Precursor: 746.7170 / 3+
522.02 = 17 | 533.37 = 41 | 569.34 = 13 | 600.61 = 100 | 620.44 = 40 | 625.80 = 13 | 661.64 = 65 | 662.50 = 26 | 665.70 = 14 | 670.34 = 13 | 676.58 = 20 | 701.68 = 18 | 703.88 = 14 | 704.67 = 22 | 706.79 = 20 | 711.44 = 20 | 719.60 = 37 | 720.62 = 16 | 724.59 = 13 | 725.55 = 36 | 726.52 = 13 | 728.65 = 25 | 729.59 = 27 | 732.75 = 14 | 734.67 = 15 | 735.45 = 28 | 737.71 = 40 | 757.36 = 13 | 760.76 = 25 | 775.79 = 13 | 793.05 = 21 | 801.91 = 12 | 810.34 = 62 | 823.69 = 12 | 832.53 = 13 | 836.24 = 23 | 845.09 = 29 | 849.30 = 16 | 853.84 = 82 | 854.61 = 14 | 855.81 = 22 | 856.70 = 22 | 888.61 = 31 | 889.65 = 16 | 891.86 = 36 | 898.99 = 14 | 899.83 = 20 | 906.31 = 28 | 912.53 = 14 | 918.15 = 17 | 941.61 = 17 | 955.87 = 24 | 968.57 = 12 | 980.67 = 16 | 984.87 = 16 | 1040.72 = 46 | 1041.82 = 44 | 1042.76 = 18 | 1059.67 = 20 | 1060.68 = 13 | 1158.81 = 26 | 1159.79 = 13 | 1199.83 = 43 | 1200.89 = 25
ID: GVNWASFHPSLPLIVSGADDR - 99%
Mods: none
Cleavages seen: 7 of 20
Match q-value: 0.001
Ions assigned: y10 2+ = 522.02, y5 = 533.37, y6 = 620.44, y7 = 719.60, y7 isotope = 720.62, b14 2+ = 760.76, b15 2+ = 810.34, y8 = 832.53, b16 2+ = 853.84, y17 2+ = 891.86, y18 2+ = 984.87

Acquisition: The material is from Selaginella moellendorffii. The sample: run type: fraction series; material: green tissue; extract: native protein extract, size exclusion chromatography; fraction: SEC fraction 06. The digesting enzyme was trypsin. The mass spectrometer used for acquisition was Orbitrap Fusion Lumos. Fragment m/z values are accurate only to about 0.5.